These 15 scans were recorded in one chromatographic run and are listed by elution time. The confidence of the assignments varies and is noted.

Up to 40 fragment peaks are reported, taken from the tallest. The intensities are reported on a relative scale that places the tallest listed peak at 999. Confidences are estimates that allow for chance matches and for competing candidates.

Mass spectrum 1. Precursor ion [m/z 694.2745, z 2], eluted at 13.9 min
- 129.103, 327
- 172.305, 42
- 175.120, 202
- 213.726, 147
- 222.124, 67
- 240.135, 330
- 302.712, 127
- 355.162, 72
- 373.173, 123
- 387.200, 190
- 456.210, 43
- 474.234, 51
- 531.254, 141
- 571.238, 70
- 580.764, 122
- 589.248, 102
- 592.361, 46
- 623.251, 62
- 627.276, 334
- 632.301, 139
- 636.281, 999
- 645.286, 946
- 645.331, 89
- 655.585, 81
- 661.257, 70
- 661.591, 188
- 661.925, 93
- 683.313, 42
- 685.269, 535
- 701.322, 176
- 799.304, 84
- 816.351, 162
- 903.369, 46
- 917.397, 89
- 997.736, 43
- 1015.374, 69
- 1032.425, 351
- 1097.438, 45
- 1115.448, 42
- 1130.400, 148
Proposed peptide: EKDTDS[Phospho]TGSPDR
Confidence: 98%
Next best: n/a
Explained intensity: 58%
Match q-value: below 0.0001
From protein: SH3-containing GRB2-like protein 3-interacting protein 1 (SGIP1, Q9BQI5)
Protein's organism: Homo sapiens
Precursor neutral mass: 1386.534 Da
Peak annotations:
645.29 → p-H3PO4^2
685.27 → p-H2O^2
1032.43 → y10-H3PO4
240.14 → b2-H2O
175.12 → y1
387.20 → y3
701.32 → y7-H3PO4
1130.40 → y10
531.25 → y5
632.30 → y6
373.17 → b3
580.76 → y11-H3PO4^2
589.25 → b5
917.40 → y9-H3PO4
799.30 → y7
355.16 → b3-H2O
571.24 → b5-H2O
1015.37 → y9
474.23 → y4
903.37 → b9-H3PO4
456.21 → b4-H2O
1115.45 → b11-H3PO4

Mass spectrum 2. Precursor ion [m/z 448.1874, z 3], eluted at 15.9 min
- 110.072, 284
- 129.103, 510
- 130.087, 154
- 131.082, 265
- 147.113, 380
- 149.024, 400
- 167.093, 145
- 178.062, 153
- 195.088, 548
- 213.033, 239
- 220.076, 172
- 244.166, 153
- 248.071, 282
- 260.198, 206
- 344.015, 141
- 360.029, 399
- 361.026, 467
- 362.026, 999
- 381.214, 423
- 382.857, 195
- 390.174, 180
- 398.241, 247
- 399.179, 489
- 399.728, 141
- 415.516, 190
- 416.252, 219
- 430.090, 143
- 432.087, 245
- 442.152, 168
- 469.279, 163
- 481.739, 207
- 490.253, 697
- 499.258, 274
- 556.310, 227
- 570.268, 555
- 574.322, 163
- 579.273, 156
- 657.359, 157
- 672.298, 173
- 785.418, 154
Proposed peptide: SC[Carbamidomethyl]GHQTSAS[Phospho]SLK
Confidence: 55%
Next best: SC[Carbamidomethyl]GHQTSASS[Phospho]LK (25%); SC[Carbamidomethyl]GHQTS[Phospho]ASSLK (20%)
Same sequence; the site is what is uncertain.
From protein: Ras-related GTP-binding protein C (RRAGC, Q9HB90)
Protein's organism: Homo sapiens
Precursor neutral mass: 1341.540 Da
Peak annotations (top candidate):
129.10 → y1-H2O
147.11 → y1
110.07 → imm(H)
248.07 → b2
499.26 → y10-H3PO4^2
416.25 → y4-H3PO4
260.20 → y2
672.30 → y6
220.08 → a2
442.15 → b4
574.32 → y6-H3PO4
579.27 → y11-H3PO4^2
130.09 → y1-NH3

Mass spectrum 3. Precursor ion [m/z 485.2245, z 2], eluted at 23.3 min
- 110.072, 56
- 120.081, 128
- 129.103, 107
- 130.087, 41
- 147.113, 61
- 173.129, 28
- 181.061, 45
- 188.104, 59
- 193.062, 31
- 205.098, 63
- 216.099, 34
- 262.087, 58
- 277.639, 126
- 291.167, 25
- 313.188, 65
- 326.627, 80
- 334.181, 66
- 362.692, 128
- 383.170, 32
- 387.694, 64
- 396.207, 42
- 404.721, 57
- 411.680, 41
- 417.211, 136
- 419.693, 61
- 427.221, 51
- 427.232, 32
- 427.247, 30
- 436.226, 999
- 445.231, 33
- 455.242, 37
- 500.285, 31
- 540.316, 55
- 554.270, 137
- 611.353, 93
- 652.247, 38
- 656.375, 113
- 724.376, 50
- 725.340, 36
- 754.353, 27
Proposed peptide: NTGVS[Phospho]VGQK
Confidence: 90%
Next best: n/a
Explained intensity: 16%
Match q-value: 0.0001
From protein: Opioid-binding protein/cell adhesion molecule (OPCML, Q14982)
Protein's organism: Homo sapiens
Precursor neutral mass: 968.434 Da
Peak annotations:
656.38 → y7-H3PO4
129.10 → y1-H2O
147.11 → y1
419.69 → y8-NH3^2
188.10 → a2
130.09 → y1-NH3
216.10 → b2
500.29 → y5-H3PO4
754.35 → y7

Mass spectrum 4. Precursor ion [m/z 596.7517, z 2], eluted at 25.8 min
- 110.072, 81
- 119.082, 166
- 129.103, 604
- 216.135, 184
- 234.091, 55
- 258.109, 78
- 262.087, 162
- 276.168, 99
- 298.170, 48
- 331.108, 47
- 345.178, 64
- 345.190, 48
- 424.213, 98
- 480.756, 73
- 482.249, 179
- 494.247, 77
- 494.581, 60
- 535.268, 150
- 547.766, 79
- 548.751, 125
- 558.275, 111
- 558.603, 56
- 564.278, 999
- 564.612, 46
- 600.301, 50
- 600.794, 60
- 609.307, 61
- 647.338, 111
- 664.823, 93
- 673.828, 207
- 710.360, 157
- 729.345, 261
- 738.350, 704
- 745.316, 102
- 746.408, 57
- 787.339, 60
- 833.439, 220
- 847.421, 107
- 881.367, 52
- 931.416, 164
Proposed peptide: TC[Carbamidomethyl]SVS[Phospho]SSGSIK
Confidence: 35%
Next best: TC[Carbamidomethyl]SVSSSGS[Phospho]IK (20%); TC[Carbamidomethyl]SVSS[Phospho]SGSIK (20%); TC[Carbamidomethyl]SVSSS[Phospho]GSIK (15%)
Same sequence; the site is what is uncertain.
From protein: Protein phosphatase 1 regulatory subunit 29 (ELFN2, Q5R3F8)
Protein's organism: Homo sapiens
Precursor neutral mass: 1191.489 Da
Peak annotations (top candidate):
129.10 → y1-H2O
833.44 → y9-H3PO4
931.42 → y9
262.09 → b2
647.34 → y7-H3PO4
745.32 → y7
547.77 → p-H3PO4^2
746.41 → y8-H3PO4
234.09 → a2
331.11 → b3-H2O

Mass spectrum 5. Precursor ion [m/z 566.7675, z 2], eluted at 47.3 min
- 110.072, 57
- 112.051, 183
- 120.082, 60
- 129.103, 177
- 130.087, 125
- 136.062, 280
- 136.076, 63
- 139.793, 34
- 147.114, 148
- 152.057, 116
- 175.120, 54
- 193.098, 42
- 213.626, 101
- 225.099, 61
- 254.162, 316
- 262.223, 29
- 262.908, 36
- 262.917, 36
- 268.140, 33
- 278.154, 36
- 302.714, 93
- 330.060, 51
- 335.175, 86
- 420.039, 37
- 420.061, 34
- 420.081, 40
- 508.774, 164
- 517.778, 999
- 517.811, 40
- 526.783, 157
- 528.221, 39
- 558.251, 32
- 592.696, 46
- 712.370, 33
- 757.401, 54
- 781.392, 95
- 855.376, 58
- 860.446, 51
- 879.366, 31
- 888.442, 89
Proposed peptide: RPS[Phospho]YTLGMK
Confidence: 90%
Next best: RPSYT[Phospho]LGMK (5%)
Same sequence; the site is what is uncertain.
Explained intensity: 56%
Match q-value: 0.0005
From protein: Signal-induced proliferation-associated 1-like protein 1 (SIPA1L1, O43166)
Protein's organism: Homo sapiens
Precursor neutral mass: 1131.520 Da
Peak annotations (top candidate):
517.78 → p-H3PO4^2
254.16 → b2
129.10 → y1-H2O
147.11 → y1
130.09 → y1-NH3
781.39 → y7-H3PO4
888.44 → b8-H3PO4
335.18 → y3
136.08 → imm(Y)
855.38 → b7
757.40 → b7-H3PO4
278.15 → y2
712.37 → y6
558.25 → p-NH3^2
879.37 → y7

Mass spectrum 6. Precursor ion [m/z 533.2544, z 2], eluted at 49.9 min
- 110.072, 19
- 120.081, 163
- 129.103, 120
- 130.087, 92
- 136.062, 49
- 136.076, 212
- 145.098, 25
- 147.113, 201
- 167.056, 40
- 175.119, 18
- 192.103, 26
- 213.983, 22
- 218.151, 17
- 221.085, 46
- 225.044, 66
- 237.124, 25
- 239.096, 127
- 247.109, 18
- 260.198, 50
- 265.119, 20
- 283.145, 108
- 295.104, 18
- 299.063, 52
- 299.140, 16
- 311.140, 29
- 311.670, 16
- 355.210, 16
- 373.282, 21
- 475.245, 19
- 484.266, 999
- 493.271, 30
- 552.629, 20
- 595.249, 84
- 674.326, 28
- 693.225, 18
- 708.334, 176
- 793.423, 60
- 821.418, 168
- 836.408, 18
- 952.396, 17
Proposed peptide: [Gln->pyro-Glu]-QS[Phospho]REELIK
Confidence: 90%
Next best: n/a
Explained intensity: 59%
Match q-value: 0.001
From protein: Phosphatase and actin regulator 1 (PHACTR1, Q9C0D0)
Protein's organism: Homo sapiens
Precursor neutral mass: 1064.494 Da
Peak annotations:
484.27 → p-H3PO4^2
147.11 → y1
708.33 → b6-H3PO4
821.42 → b7-H3PO4
129.10 → y1-H2O
130.09 → y1-NH3
595.25 → b5-H3PO4
260.20 → y2
373.28 → y3
693.23 → b5

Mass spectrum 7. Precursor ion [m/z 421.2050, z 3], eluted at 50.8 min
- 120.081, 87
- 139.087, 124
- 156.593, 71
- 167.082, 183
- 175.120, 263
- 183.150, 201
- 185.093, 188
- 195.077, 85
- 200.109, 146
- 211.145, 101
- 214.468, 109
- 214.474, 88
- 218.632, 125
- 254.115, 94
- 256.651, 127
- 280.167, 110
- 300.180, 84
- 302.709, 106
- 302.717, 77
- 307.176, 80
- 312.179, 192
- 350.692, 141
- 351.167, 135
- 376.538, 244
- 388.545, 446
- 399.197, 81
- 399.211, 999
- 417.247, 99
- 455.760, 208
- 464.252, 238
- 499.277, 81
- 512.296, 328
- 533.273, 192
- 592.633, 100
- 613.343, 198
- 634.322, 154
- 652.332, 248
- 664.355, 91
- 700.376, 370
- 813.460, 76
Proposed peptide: S[Phospho]PSPISTLSHR
Confidence: 90%
Next best: SPS[Phospho]PISTLSHR (5%)
Same sequence; the site is what is uncertain.
Explained intensity: 72%
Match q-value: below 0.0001
From protein: Metabotropic glutamate receptor 5 (GRM5, P41594)
Protein's organism: Homo sapiens
Precursor neutral mass: 1260.593 Da
Peak annotations (top candidate):
399.21 → y3
388.55 → p-H3PO4^3
700.38 → y6
512.30 → y4
175.12 → y1
652.33 → b7-H3PO4
464.25 → b5-H3PO4
455.76 → y8^2
183.15 → int PI-CO
613.34 → y5
312.18 → y2
185.09 → int PS
167.08 → b2-H3PO4
200.11 → y3^2
350.69 → y6^2
351.17 → b4-H3PO4
256.65 → y4^2
211.15 → int PI
254.12 → b3-H3PO4
499.28 → y9^2
307.18 → y5^2
813.46 → y7
156.59 → y2^2

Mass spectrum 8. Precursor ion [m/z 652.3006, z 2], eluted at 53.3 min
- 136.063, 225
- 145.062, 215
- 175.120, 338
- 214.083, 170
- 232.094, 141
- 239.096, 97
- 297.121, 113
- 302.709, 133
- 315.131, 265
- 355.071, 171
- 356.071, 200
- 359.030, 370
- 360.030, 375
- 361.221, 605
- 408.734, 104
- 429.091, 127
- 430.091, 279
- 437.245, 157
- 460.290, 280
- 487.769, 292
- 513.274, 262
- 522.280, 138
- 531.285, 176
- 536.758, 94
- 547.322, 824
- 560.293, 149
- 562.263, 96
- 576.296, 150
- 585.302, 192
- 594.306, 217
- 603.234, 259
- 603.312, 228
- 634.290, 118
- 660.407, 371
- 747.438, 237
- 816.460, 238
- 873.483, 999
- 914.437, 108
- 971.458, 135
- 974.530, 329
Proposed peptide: SGSTGS[Phospho]SLSVSVR
Confidence: 98%
Next best: n/a
Explained intensity: 63%
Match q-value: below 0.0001
From protein: Brefeldin A-inhibited guanine nucleotide-exchange protein 3 (ARFGEF3, Q5TH69)
Protein's organism: Homo sapiens
Precursor neutral mass: 1302.587 Da
Peak annotations:
873.48 → y9-H3PO4
547.32 → y5
361.22 → y3
660.41 → y6
175.12 → y1
974.53 → y10-H3PO4
487.77 → y10-H3PO4^2
460.29 → y4
315.13 → b4-H2O
816.46 → y8-H3PO4
747.44 → y7
603.31 → p-H3PO4^2
145.06 → b2
531.29 → y11-H3PO4^2
214.08 → b3-H2O
437.25 → y9-H3PO4^2
232.09 → b3
971.46 → y9
914.44 → y8
408.73 → y8-H3PO4^2
536.76 → y10^2

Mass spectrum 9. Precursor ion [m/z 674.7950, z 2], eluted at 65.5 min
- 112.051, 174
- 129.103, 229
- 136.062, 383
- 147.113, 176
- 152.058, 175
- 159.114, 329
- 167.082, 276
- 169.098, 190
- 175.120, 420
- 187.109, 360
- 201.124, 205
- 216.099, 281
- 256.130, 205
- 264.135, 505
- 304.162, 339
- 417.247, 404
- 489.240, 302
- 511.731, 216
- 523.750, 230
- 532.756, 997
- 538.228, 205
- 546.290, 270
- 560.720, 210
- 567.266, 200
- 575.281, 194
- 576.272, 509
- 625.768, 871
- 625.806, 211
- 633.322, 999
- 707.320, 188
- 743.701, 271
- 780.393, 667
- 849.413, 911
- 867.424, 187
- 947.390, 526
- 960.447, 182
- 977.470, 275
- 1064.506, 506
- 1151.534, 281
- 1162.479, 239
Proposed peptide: VSSQS[Phospho]FSEIER
Confidence: 99%
Next best: n/a
Explained intensity: 66%
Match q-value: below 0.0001
From protein: ADP-ribosylation factor GTPase-activating protein 2 (ARFGAP2, Q8N6H7)
Protein's organism: Homo sapiens
Precursor neutral mass: 1347.575 Da
Peak annotations:
633.32 → y5
532.76 → y9-H3PO4^2
849.41 → y7-H3PO4
780.39 → y6
947.39 → y7
576.27 → y10-H3PO4^2
1064.51 → y9-H3PO4
175.12 → y1
417.25 → y3
187.11 → b2
304.16 → y2
159.11 → a2
489.24 → y8-H3PO4^2
216.10 → int SQ
1151.53 → y10-H3PO4
977.47 → y8-H3PO4
546.29 → y4
1162.48 → y9
625.81 → p-H3PO4^2
256.13 → b3-H2O
538.23 → y8^2
169.10 → b2-H2O

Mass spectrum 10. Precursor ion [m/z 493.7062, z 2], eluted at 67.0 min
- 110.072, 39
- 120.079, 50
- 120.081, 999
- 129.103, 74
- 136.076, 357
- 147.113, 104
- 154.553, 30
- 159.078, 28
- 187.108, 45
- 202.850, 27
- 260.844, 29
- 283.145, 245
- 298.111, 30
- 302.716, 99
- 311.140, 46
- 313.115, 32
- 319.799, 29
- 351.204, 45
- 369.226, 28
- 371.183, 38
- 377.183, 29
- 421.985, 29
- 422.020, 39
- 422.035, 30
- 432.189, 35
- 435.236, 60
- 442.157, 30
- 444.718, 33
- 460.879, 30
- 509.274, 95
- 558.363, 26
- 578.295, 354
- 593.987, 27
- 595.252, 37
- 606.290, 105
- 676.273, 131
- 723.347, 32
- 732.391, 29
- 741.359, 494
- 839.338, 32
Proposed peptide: FYS[Phospho]GTGFK
Confidence: 99%
Next best: n/a
Explained intensity: 77%
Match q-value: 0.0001
From protein: V-type proton ATPase 116 kDa subunit a 1 (ATP6V0A1, Q93050)
Protein's organism: Homo sapiens
Precursor neutral mass: 985.398 Da
Peak annotations:
120.08 → imm(F)
741.36 → y7-H3PO4
136.08 → imm(Y)
578.30 → y6-H3PO4
283.15 → a2
676.27 → y6
147.11 → y1
509.27 → y5
129.10 → y1-H2O
311.14 → b2
351.20 → y3
371.18 → y7-H3PO4^2
595.25 → b6-H3PO4
444.72 → p-H3PO4^2
839.34 → y7
159.08 → int GT

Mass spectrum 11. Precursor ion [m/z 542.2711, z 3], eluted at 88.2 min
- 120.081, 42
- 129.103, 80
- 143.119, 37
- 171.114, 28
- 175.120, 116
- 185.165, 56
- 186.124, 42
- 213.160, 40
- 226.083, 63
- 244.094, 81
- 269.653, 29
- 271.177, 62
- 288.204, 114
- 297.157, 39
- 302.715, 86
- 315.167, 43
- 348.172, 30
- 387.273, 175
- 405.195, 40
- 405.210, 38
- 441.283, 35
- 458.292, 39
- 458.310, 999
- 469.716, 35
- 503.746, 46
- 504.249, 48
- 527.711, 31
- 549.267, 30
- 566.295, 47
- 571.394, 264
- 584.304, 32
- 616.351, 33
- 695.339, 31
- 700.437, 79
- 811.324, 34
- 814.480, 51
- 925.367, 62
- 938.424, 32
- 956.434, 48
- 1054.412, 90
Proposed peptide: GKESS[Phospho]IENEIAVLR
Confidence: 55%
Next best: GKES[Phospho]SIENEIAVLR (45%)
Same sequence; the site is what is uncertain.
From protein: Calcium/calmodulin-dependent protein kinase type 1D (CAMK1D, Q8IU85)
Protein's organism: Homo sapiens
Precursor neutral mass: 1623.791 Da
Peak annotations (top candidate):
458.31 → y4
571.39 → y5
387.27 → y3
175.12 → y1
288.20 → y2
1054.41 → b9
244.09 → int EN
700.44 → y6
226.08 → int EN-H2O
271.18 → y2-NH3
925.37 → b8
185.17 → int VL-CO
814.48 → y7
956.43 → b9-H3PO4
315.17 → b3
186.12 → b2
213.16 → int VL
297.16 → b3-H2O
143.12 → int AV-CO
441.28 → y4-NH3
811.32 → b7
584.30 → b6-H3PO4
527.71 → b9^2
171.11 → int AV

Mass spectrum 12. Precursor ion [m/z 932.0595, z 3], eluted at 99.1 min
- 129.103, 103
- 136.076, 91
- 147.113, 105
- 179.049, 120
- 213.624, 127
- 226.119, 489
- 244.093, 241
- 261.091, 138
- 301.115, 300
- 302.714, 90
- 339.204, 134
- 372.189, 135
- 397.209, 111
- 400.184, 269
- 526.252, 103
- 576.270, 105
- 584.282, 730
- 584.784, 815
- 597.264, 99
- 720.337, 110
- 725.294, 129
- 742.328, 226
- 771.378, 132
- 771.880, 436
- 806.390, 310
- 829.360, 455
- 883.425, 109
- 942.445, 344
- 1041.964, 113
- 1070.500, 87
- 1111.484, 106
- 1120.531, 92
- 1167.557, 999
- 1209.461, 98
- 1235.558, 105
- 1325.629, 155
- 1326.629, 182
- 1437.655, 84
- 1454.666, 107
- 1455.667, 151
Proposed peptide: NEGVAGS[Phospho]PC[Carbamidomethyl]GSLMEGTPQISSEESYK
Confidence: 90%
Next best: NEGVAGSPC[Carbamidomethyl]GS[Phospho]LMEGTPQISSEESYK (5%)
Same sequence; the site is what is uncertain.
Explained intensity: 80%
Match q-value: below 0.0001
From protein: Ankyrin-2 (ANK2, Q01484)
Protein's organism: Homo sapiens
Precursor neutral mass: 2793.157 Da
Peak annotations (top candidate):
1167.56 → y10
584.78 → y10^2 iso1
584.28 → y10^2
226.12 → int PQ
829.36 → y7
942.45 → y8
301.12 → b3
400.18 → b4
244.09 → b2
742.33 → y6
1326.63 → y12 iso1
1325.63 → y12
1455.67 → y13 iso1
261.09 → int ME
372.19 → a4
339.20 → int PQI
725.29 → y6-NH3
1041.96 → y19-NH3^2
397.21 → y3
1454.67 → y13
1111.48 → b12-H3PO4
147.11 → y1
526.25 → y4
129.10 → y1-H2O
597.26 → b7-H3PO4
1209.46 → b12
136.08 → imm(Y)
1070.50 → y9
1437.66 → y13-NH3

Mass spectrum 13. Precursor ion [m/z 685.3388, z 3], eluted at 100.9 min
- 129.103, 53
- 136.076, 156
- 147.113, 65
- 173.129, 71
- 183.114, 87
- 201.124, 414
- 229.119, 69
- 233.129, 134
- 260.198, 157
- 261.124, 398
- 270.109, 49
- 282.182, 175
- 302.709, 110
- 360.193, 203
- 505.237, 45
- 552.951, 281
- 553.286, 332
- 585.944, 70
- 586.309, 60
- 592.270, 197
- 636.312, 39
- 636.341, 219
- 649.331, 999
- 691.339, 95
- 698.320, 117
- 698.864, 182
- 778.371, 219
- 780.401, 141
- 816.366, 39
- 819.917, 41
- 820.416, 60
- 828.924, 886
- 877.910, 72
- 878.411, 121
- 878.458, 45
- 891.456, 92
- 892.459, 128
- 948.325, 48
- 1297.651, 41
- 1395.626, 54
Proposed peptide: LSVPYVPQVTDEDRLS[Phospho]R
Confidence: 75%
Next best: LSVPYVPQVT[Phospho]DEDRLSR (15%)
Same sequence; the site is what is uncertain.
From protein: Protein EFR3 homolog A (EFR3A, Q14156)
Protein's organism: Homo sapiens
Precursor neutral mass: 2052.995 Da
Peak annotations (top candidate):
649.33 → y11-H3PO4^2
828.92 → y14-H3PO4^2
201.12 → b2
261.12 → int PY
360.19 → int VPY
698.86 → y12-H3PO4^2
282.18 → b3-H2O
136.08 → imm(Y)
780.40 → y13-H3PO4^2
233.13 → int PY-CO
878.41 → y14^2 iso1
698.32 → y11^2
891.46 → b16-H3PO4^2
183.11 → b2-H2O
877.91 → y14^2
173.13 → a2
1395.63 → y11
878.46 → y15-H3PO4^2
1297.65 → y11-H3PO4

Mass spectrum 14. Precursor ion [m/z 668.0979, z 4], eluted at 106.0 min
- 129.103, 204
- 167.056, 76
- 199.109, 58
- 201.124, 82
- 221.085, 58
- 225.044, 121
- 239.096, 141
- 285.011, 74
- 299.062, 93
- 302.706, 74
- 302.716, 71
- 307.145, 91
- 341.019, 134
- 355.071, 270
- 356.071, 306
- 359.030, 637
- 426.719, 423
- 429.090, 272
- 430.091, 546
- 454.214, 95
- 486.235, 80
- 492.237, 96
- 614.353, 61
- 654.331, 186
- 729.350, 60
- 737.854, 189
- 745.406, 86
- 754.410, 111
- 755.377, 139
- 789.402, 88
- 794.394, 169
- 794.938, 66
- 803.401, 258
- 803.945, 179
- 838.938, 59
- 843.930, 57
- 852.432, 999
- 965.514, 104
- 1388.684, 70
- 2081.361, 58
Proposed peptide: STKPSLS[Phospho]PSKPQSSLVIPTSLFC[Carbamidomethyl]K
Confidence: 65%
Next best: STKPSLSPS[Phospho]KPQSSLVIPTSLFC[Carbamidomethyl]K (10%); STKPSLSPSKPQS[Phospho]SLVIPTSLFC[Carbamidomethyl]K (10%)
Same sequence; the site is what is uncertain.
From protein: Guanylate cyclase soluble subunit alpha-1 (GUCY1A1, Q02108)
Protein's organism: Homo sapiens
Precursor neutral mass: 2668.362 Da
Peak annotations (top candidate):
852.43 → y7
426.72 → y7^2
803.40 → b15^2
129.10 → y1-H2O
737.85 → b14-H2O^2
654.33 → y5
803.95 → b16-H3PO4^2
794.39 → b15-H2O^2
755.38 → y6
754.41 → b15-H3PO4^2
965.51 → y8
454.21 → y3
307.15 → y2
201.12 → int SL
614.35 → b6
199.11 → b4-NH3^2
843.93 → b16-H2O^2

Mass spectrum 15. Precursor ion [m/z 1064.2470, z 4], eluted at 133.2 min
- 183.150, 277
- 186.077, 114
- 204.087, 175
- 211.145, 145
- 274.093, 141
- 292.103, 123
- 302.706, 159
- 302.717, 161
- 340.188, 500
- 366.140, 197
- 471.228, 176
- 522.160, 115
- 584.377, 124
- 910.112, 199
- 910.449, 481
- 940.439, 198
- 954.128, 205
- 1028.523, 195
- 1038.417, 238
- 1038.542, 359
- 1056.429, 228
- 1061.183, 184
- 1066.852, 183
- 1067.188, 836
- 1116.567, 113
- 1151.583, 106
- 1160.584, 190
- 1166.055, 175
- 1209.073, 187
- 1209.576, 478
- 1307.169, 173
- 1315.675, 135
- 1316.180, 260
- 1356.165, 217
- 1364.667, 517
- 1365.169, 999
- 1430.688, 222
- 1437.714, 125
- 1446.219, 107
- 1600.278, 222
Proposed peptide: SSS[Phospho]PTSSLTQPIEMPTLSSS[Phospho]PTEERPTVGPGQQDNPLLK
Confidence: 30%
Next best: S[Phospho]SSPTSSLTQPIEMPTLSSS[Phospho]PTEERPTVGPGQQDNPLLK (5%); SS[Phospho]SPTSSLTQPIEMPTLSSS[Phospho]PTEERPTVGPGQQDNPLLK (5%)
Same sequence; the site is what is uncertain.
Precursor neutral mass: 4252.959 Da
Peak annotations (top candidate):
1365.17 → y25^2 iso1
1364.67 → y25^2
340.19 → int PIE
910.45 → y25^3 iso1
1209.58 → y22^2 iso1
1038.54 → y19^2
1316.18 → y25-H3PO4^2 iso1
1038.42 → b10-H2O
1056.43 → b10
1356.17 → y25-NH3^2
910.11 → y25^3
1209.07 → y22^2
1066.85 → y29^3
471.23 → int PIEM
1315.68 → y25-H3PO4^2
584.38 → y5
522.16 → b5-H2O
1116.57 → y21-H3PO4^2

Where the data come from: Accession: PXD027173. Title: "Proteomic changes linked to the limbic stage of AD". The sample was taken from Homo sapiens. Conditions of this sample: material: brain tissue, perirhinal cortex; clinical group: Alzheimer's disease (Braak stage III-IV); extract: Fe(III)-IMAC phosphopeptide enrichment. Protease used: trypsin. For these measurements the instrument was Q Exactive HF and fragmentation was done by HCD.